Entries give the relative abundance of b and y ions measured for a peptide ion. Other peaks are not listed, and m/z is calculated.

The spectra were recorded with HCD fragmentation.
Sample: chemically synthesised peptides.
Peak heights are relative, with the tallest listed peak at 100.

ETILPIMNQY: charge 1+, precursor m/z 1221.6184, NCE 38
182.0812 9 y1
231.0975 100 b2
310.1397 56 y2
344.1816 79 b3
424.1827 16 y3
457.2657 14 b4
554.3184 9 b5
555.2231 7 y4
668.3073 7 y5
765.3600 16 y6

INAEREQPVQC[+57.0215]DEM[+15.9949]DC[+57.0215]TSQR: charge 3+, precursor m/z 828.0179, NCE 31
175.1190 10 y1
228.1343 16 b2
299.1714 3 b3
303.1775 7 y2
390.2096 18 y3
421.2118 17 b7++
457.1787 4 y7++
469.7382 14 b8++
491.2572 15 y4
519.2723 9 b9++
583.3016 6 b10++
584.3151 4 b5
651.2879 19 y5
659.2288 7 y10++
663.3170 4 b11++
713.3577 9 b6
720.8304 1 b12++
723.2581 8 y11++
766.3148 25 y6
821.3187 27 y13++
841.4163 100 b7
913.3502 17 y7
938.4690 5 b8
1027.9199 3 y16++
1037.5375 38 b9
1042.3928 12 y8
1092.4412 1 y17++
1127.9597 16 y18++
1157.4198 13 y9
1165.5961 16 b10
1184.9812 10 y19++
1317.4504 20 y10
1440.6536 1 b12
1445.5090 11 y11

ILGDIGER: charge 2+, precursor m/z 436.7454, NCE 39
175.1190 30 y1
227.1754 9 b2
284.1969 2 b3
304.1616 2 y2
361.1830 11 y3
474.2671 100 y4
589.2940 7 y5
646.3155 65 y6
759.3995 33 y7

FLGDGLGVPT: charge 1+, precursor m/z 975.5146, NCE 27
217.1183 28 y2
261.1598 6 b2
316.1867 3 y3
318.1812 5 b3
433.2082 14 b4
490.2296 15 b5
603.3137 16 b6
658.3406 1 y7
660.3351 34 b7
715.3621 4 y8
759.4036 100 b8
828.4462 2 y9
856.4564 4 b9

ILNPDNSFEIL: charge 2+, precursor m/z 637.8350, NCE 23
132.1019 23 y1
227.1754 10 b2
245.1860 46 y2
341.2183 11 b3
553.2980 4 b5
667.3409 4 b6
754.3730 6 b7
901.4414 12 b8
934.4517 6 y8
1030.4840 100 b9
1143.5681 18 b10

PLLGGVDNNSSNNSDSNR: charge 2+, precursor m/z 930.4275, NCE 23
175.1190 6 y1
211.1441 33 b2
289.1619 3 y2
324.2282 37 b3
376.1939 34 y3
381.2496 12 b4
438.2711 4 b5
491.2209 11 y4
537.3395 33 b6
578.2529 12 y5
652.3665 48 b7
692.2958 14 y6
766.4094 8 b8
768.8171 26 y15++
806.3387 5 y7
825.3591 100 y16++
880.4523 14 b9
881.9012 17 y17++
893.3708 26 y8
967.4843 12 b10
980.4028 26 y9
1094.4457 13 y10
1168.5593 5 b12
1208.4886 36 y11
1282.6022 4 b13
1323.5156 43 y12
1479.6055 11 y14
1484.6611 10 b15
1536.6270 29 y15

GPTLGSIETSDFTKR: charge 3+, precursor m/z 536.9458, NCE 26
155.0815 14 b2
175.1190 2 y1
256.1292 17 b3
276.1686 2 y4++
369.2133 3 b4
377.1981 1 y6++
404.2616 2 y3
427.7220 4 y7++
492.2433 6 y8++
548.7853 7 y9++
551.3300 4 y4
592.3013 15 y10++
620.8120 100 y11++
666.3569 4 y5
677.3541 45 y12++
727.8779 41 y13++
753.3890 7 y6
854.4366 10 y7
983.4792 8 y8
1240.6168 2 y11

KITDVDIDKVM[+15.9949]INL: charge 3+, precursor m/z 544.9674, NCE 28
132.1019 39 y1
242.1863 8 b2
246.1448 23 y2
336.6818 10 b6++
343.2340 4 b3
359.2289 3 y3
393.2238 6 b7++
450.7373 2 b8++
458.2609 27 b4
506.2643 2 y4
514.7848 3 b9++
557.3293 34 b5
564.3190 16 b10++
637.8367 73 b11++
672.3563 100 b6
694.3787 42 b12++
733.4277 4 y6
751.4001 40 b13++
752.9000 28 y13++
785.4404 20 b7
848.4546 12 y7
900.4673 10 b8
961.5387 3 y8
1028.5623 1 b9
1127.6306 2 b10

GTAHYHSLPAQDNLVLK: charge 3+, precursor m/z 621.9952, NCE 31
147.1128 25 y1
159.0764 4 b2
260.1969 27 y2
334.1510 23 b6++
359.2653 8 y3
367.1725 7 b4
377.6670 65 b7++
434.2090 29 b8++
472.3493 4 y4
482.7354 8 b9++
499.2875 100 y9++
530.2358 14 b5
586.3923 17 y5
639.7968 8 b12++
667.2947 21 b6
696.8182 8 b13++
701.4192 21 y6
753.3602 7 b14++
754.3267 38 b7
829.4778 39 y7
853.4547 3 y15++
867.4108 37 b8
900.5149 40 y8
997.5677 89 y9
1035.5006 4 b10
1110.6517 4 y10